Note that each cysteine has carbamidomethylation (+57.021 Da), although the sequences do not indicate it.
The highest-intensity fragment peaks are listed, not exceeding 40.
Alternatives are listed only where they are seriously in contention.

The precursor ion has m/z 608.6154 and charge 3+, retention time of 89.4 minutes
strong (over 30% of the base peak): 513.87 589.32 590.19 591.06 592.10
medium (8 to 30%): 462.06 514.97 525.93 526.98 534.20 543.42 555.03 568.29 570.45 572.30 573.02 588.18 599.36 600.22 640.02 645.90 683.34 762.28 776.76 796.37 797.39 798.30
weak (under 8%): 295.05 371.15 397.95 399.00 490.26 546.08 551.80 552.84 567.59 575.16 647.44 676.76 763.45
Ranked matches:
1. (+42.01)-MQNEVGDM(+15.99)VDLYVPR [0.85]
2. (+42.01)-M(+15.99)QNEVGDMVDLYVPR [0.05]
Localization is not certain.
PTMs: acetylation on the N-terminus and oxidation on M8
Cleavages seen: 5 of 14
Precursor neutral mass: 1822.824 Da
Residues whose order the peaks leave open: M1-V5, G6-D10, P14-R15
Marked peaks (first sequence): y10++ 591.06, b10++ 589.32, y4 534.20, b13++ 776.76, b6-H2O 683.34, y6 or y13++ 762.28, b11++ 645.90, y5 647.44, y3 371.15

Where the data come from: The digest was prepared with trypsin. Spectra were acquired by CID fragmentation. The fragment scans are low resolution (about ±0.5 m/z).